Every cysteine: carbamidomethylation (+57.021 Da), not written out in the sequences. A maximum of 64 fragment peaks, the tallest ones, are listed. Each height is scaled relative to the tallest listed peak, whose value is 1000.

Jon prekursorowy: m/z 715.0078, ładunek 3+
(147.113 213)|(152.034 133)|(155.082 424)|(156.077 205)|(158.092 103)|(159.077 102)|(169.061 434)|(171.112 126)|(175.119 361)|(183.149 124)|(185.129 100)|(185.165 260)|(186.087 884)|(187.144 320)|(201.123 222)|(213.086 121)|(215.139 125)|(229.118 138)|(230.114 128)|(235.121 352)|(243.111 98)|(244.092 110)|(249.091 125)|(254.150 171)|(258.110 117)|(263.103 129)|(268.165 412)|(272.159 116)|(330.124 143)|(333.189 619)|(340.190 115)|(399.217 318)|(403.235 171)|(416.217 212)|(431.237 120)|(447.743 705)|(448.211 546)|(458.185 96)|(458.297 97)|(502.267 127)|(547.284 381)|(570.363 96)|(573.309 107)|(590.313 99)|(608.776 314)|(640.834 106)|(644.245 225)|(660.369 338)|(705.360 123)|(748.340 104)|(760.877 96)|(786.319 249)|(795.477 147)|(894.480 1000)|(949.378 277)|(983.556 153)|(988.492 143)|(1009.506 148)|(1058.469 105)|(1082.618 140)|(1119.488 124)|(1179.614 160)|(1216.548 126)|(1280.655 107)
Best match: GQFDGTQETGLDPHLVN(deam)GTR (prob. 0.99)
Mods: deamidation on N17 | Precursor mass error: +1.8 ppm | Source protein: Putative thiosulfate sulfurtransferase mpst-1 (mpst-1, O17730) | Position in protein: 215-234
Matched peaks: 158.092: a2, 159.077: GT internal, 169.061: b2-NH3, 171.112: GL internal, 175.119: y1, 186.087: b2, 201.123: LD-CO internal, 213.086: DP internal, 229.118: LD internal, 230.114: TQ internal, 235.121: PH internal, 254.150: TGL-H2O internal, 258.110: QE internal, 263.103: FD internal, 272.159: TGL internal, 333.189: y3, 399.217: y7++, 447.743: y8++, 448.211: y4, 547.284: y5, 590.313: y11++, 640.834: y12++, 660.369: y6, 705.360: y13++, 760.877: y14-NH3++, 894.480: y8, 1009.506: y9, 1179.614: y11, 1280.655: y12

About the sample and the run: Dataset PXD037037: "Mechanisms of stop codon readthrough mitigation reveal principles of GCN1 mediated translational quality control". Species in the dataset: Caenorhabditis elegans and Homo sapiens. Proteins were subjected to digestion with trypsin. MS2 spectra: HCD, acquired on Q Exactive HF.